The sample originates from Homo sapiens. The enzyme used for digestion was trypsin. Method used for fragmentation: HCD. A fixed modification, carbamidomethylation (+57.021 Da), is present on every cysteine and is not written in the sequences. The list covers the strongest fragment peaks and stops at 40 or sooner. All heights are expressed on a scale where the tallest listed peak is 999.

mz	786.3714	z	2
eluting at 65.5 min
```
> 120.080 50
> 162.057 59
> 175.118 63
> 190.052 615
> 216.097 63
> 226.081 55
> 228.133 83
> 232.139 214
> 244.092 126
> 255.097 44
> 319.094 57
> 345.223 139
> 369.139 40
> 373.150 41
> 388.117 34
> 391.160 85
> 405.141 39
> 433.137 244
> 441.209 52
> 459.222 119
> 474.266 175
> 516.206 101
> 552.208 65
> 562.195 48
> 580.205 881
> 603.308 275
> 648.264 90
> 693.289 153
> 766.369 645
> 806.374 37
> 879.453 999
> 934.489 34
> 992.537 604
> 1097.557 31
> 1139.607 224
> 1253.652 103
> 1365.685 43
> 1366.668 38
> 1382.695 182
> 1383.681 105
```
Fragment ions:
  175.118 y1
  232.139 y2
  345.223 y3
  474.266 y4
  603.308 y5
  766.369 y6
  879.453 y7
  992.537 y8
  1139.607 y9
  1253.652 y10
  1382.695 y11
  190.052 b1
  319.094 b2
  433.137 b3
  580.205 b4
  693.289 b5
  806.374 b6
  255.097 b2-CH4SO
  369.139 b3-CH4SO
  516.206 b4-CH4SO
  562.195 b4-H2O
  162.057 a1
  405.141 a3
  552.208 a4
  216.097 internal-EN-CO
  226.081 internal-EN-H2O
  244.092 internal-EN
  373.150 internal-ENF-H2O
  391.160 internal-ENF
  120.080 immonium F
Rank 1: [Acetyl]-M[Oxidation]ENFILYEEIGR [99%]
Mods: acetylation on the N-terminus and oxidation on M1 | Chemical formula: C70H106N16O23S | Explained intensity: 91% | Cleavages seen: 11 of 11 | From protein: Serine/threonine-protein kinase ULK4 (ULK4, Q96C45) | Position in protein: 1-12 | Taxon: Homo sapiens | Precursor neutral mass: 1570.728 Da | Order not fixed by the main ion series: none